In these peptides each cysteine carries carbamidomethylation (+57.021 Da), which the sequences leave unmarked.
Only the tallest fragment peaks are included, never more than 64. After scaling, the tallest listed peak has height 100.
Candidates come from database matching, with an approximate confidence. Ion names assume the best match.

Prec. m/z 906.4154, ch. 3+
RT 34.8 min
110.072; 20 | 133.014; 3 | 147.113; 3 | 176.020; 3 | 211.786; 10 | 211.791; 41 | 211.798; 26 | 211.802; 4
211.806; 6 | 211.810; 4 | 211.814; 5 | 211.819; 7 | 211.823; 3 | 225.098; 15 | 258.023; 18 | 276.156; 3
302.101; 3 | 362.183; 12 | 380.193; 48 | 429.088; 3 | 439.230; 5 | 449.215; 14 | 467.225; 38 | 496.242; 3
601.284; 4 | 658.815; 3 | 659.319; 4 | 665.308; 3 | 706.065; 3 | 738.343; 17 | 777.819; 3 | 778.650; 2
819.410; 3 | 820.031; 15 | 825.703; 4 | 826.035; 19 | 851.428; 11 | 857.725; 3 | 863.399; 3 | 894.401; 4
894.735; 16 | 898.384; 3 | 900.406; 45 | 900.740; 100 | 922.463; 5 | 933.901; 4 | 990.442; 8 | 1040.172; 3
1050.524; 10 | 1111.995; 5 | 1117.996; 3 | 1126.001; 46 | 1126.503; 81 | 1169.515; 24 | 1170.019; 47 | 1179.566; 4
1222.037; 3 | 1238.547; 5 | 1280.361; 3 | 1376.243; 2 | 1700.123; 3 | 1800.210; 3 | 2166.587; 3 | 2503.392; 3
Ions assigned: 110.072 = imm(H), 147.113 = y1, 225.098 = int HS, 276.156 = y2, 362.183 = b3-18, 380.193 = b3, 439.230 = a4, 449.215 = b4-18, 467.225 = b4, 496.242 = y4, 601.284 = int PSSELS, 658.815 = y12^2, 659.319 = y12^2+i, 738.343 = b7, 825.703 = y23^3, 851.428 = y8, 863.399 = y24^3, 898.384 = b16^2, 900.406 = prec-18^3, 900.740 = prec-17^3, 922.463 = y9, 933.901 = b17^2, 990.442 = b18^2, 1050.524 = y10, 1126.001 = y21^2, 1126.503 = y21^2+i, 1169.515 = y22^2, 1170.019 = y22^2+i, 1179.566 = y11
Best match: ELHSPSSELSSCSHEQALGANYGEK [0.99]
PTMs: only the fixed ones; Formula: C112H173N33O44S; Theoretical neutral mass: 2716.2035 Da; Precursor error: +7.7 ppm; Bond coverage: 14 of 24; Source protein: ETS translocation variant 5 (ETV5, P41161); Taxon: Homo sapiens; Observed mass: 2716.224 Da; Order not shown by the fragments: P5-S7, E8-S13, G19-N21, Y22-G23

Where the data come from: Organism: Homo sapiens. Experimental condition: strain: U2OS; material: cells; extract: SUMO-modified peptides enriched; method: Q Exactive HF, fractionated; fraction: fraction 2. The digesting enzyme was trypsin. Fragmentation was done with HCD.